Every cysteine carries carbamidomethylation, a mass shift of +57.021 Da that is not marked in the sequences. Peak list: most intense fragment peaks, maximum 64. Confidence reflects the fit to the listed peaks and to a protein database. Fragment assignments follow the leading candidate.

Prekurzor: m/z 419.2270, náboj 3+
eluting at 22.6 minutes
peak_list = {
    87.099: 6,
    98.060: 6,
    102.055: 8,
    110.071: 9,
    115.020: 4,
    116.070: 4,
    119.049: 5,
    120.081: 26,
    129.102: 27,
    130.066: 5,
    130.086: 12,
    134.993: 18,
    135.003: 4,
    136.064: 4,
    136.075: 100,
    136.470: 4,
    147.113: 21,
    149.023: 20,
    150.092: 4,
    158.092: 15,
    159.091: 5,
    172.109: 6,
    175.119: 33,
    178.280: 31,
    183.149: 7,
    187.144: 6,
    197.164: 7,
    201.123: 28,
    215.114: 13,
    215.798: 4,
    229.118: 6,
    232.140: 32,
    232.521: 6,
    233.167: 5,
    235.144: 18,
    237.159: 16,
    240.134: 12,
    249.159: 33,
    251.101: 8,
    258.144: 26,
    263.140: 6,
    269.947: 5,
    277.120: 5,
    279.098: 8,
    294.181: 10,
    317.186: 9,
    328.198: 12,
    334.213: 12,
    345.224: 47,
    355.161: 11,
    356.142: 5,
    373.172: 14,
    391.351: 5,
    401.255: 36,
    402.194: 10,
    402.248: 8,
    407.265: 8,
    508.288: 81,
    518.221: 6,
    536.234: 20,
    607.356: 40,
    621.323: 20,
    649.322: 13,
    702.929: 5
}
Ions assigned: imm E 102.06, imm Y 136.08, y1-NH3 158.09, y1 175.12, y2-NH3 215.11, y2 232.14, internal-VY-CO 235.14, b2-H2O 240.13, internal-DY-CO 251.10, b2 258.14, internal-VY 263.14, internal-DY 279.10, y3-NH3 328.20, y3 345.22, b3-H2O 355.16, b3-NH3 356.14, b3 373.17, y4 508.29, b4-H2O 518.22, b4 536.23, y5 607.36, a5 621.32, b5 649.32
Leading candidate: KEDYIVYLGR
Estimated confidence: very strong, 99%
Modifications: none | Elemental formula: C58H90N14O17 | Calculated mass: 1254.6608 Da | Intensity explained: 55% | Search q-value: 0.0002 | Source protein: Urokinase-type plasminogen activator (PLAU, P00749) | Species: Homo sapiens | Measured neutral mass: 1254.659 Da | Order not shown by the fragments: K1-E2

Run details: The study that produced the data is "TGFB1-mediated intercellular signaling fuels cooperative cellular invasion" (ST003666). Sampled organism(s): Homo sapiens. Experimental condition: material: conditioned medium; strain: follower subpopulation. The digest was prepared with trypsin. The measurements used Thermo Orbitrap Fusion Lumos Tribrid as the mass spectrometer and HCD for fragmentation.